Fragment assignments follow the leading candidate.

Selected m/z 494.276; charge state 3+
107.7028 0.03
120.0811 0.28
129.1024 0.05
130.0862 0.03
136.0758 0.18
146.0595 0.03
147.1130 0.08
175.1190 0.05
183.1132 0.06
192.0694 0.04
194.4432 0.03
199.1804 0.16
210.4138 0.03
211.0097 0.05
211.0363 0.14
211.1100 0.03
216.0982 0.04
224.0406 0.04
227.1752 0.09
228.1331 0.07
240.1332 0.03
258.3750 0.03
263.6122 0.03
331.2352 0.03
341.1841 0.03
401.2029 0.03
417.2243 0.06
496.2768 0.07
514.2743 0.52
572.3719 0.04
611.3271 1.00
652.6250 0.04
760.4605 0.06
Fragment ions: 175.1190: y1, 199.1804: a2, 227.1752: b2, 401.2029: internal LEGT, 417.2243: y4, 496.2768: b5-H2O, 514.2743: y5, 611.3271: y6
Leading candidate: ILEGTVASVPPQGGR 90%
PTMs: none
Elemental formula: C64H109N19O21
Calculated monoisotopic mass: 1479.8045 Da
Explained intensity: 57%
Protein match: ATP-dependent Clp protease ATP-binding subunit ClpX (clpX, P50866)
Position in protein: 211-225
Organism: Bacillus subtilis
Precursor neutral mass: 1479.806 Da

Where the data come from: The sample originates from Bacillus subtilis subsp. subtilis str. 168. Sample conditions: strain: 168. enzyme=trypsin. The spectra were recorded on Q Exactive.